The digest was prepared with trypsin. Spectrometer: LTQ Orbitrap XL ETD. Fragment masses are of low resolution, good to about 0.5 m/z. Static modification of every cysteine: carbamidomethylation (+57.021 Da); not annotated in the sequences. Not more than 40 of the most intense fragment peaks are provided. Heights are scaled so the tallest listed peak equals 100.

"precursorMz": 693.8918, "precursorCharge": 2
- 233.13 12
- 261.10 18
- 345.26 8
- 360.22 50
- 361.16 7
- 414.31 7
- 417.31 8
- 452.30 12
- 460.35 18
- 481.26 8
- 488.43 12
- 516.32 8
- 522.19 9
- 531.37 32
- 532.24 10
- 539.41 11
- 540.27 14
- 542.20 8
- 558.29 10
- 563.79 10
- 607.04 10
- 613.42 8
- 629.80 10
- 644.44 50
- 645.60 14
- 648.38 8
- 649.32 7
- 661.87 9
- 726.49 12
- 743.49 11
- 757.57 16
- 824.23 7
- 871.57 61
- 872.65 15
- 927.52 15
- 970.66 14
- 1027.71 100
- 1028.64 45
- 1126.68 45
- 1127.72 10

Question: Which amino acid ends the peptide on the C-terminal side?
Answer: That is arginine (R).

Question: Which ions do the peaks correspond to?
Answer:
y3	345.26
y4	460.35
y5	531.37
y6	644.44
y7	757.57
y8	871.57
y9	970.66
y10	1027.71
y11	1126.68
b2	261.10
b3	360.22
b4	417.31
b5	516.32
b7	743.49
b9	927.52
b6-NH3	613.42
b7-NH3	726.49
a2	233.13
a5	488.43
b3 M+1	361.16
y5 M+1	532.24
y6 M+1	645.60
y8 M+1	872.65
y10 M+1	1028.64
y11 M+1	1127.72

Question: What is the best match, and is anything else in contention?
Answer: M(+15.99)LVGVNILADAVR (99%)

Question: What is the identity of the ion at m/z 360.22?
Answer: m/z 360.22 is b3: the first 3 residues (MLV), charge 1+.

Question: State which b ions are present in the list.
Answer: b2, b3, b4, b5, b7 and b9.